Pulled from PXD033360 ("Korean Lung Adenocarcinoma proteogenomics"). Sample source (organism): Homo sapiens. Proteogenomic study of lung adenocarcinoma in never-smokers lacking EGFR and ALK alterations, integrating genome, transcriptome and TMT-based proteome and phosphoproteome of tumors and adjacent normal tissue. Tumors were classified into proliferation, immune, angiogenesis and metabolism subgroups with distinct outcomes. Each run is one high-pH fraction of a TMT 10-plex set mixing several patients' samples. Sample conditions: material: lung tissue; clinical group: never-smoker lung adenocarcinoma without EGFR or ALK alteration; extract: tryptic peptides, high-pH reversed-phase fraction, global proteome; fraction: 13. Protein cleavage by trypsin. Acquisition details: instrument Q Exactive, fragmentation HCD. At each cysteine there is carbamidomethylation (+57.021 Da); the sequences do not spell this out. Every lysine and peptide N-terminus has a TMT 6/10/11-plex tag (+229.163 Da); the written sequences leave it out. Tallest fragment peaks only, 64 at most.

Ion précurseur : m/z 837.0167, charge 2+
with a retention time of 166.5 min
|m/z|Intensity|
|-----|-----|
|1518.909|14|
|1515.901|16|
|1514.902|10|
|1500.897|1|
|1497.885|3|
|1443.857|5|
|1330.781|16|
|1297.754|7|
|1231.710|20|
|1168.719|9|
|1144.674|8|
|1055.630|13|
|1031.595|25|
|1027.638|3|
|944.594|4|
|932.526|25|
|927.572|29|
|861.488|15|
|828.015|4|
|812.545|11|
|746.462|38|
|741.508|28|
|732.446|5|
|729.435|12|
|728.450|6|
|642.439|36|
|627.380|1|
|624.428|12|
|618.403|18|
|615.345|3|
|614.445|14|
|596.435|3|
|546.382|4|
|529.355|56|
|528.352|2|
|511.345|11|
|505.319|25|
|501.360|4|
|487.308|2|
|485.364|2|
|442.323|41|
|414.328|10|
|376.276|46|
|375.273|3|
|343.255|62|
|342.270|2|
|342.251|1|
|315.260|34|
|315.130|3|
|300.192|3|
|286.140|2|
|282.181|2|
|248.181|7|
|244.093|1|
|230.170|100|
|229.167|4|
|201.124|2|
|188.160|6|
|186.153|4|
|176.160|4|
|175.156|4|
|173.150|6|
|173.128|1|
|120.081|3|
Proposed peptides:
1. LVSIVADQLEK	99%
Calculated monoisotopic mass: 1672.0177 Da
Cleavages seen: 10 of 10
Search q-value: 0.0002
Species: Homo sapiens
Measured neutral mass: 1672.019 Da
Order taken from the database: none
Fragment ions: {"internal-SI-CO": 173.128, "internal-SI": 201.124, "cleaved tag": 230.170, "internal-DQ": 244.093, "internal-VSI-H2O": 282.181, "internal-VAD": 286.140, "internal-VSI": 300.192, "internal-ADQ": 315.130, "a1": 315.260, "b1": 343.255, "y1": 376.276, "a2": 414.328, "b2": 442.323, "y2-H2O": 487.308, "a3": 501.360, "y2": 505.319, "b3-H2O": 511.345, "b3": 529.355, "a4": 614.445, "y3": 618.403, "b4-H2O": 624.428, "b4": 642.439, "y4-H2O": 728.450, "y4-NH3": 729.435, "b5": 741.508, "y4": 746.462, "b6": 812.545, "parent-H2O^2": 828.015, "y5": 861.488, "b7": 927.572, "y6": 932.526, "a8": 1027.638, "y7": 1031.595, "b8": 1055.630, "y8": 1144.674, "b9": 1168.719, "y9": 1231.710, "b10": 1297.754, "y10": 1330.781}